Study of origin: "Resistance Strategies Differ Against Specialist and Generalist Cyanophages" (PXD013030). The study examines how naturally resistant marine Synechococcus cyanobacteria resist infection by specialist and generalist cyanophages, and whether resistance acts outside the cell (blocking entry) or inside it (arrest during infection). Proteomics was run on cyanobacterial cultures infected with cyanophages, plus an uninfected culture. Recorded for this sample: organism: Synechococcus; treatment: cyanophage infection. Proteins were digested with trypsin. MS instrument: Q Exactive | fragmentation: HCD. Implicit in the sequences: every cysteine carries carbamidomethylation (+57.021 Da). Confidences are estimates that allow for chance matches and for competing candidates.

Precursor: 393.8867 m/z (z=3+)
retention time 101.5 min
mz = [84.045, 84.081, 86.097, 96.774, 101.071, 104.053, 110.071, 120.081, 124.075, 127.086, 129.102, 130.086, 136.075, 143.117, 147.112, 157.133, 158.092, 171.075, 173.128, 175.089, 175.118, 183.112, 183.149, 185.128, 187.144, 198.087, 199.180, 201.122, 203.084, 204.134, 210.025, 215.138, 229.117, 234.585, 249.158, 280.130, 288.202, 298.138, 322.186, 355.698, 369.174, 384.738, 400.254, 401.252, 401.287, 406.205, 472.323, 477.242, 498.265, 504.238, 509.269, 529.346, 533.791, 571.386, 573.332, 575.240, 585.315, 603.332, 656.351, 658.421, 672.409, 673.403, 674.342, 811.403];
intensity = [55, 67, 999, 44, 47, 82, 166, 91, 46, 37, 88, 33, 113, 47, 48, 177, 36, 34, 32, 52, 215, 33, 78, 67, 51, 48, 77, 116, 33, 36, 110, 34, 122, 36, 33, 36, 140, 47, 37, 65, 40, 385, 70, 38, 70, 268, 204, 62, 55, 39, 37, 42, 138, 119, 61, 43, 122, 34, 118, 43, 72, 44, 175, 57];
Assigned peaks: 175.118 [y1], 504.238 [y4], 674.342 [y6], 811.403 [y7], 406.205 [y7++], 498.265 [y9++], 185.128 [b2], 158.092 [y1-NH3], 157.133 [a2], 322.186 [int AIH], 84.045 [imm(E-H2O)], 86.097 [imm(L/I)], 110.071 [imm(H)]
Peptide: LAAIHGIEAER (99%)
Formula: C51H86N16O16
Share of listed intensity explained: 39%
Cleavages seen: 5 of 10
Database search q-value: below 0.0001
Observed mass: 1178.638 Da
Probable co-eluting peptide: QSVALLR, 2+, precursor 393.74. Ions: 288.202 [y2], 401.287 [y3], 472.323 [y4], 571.386 [y5], 658.421 [y6]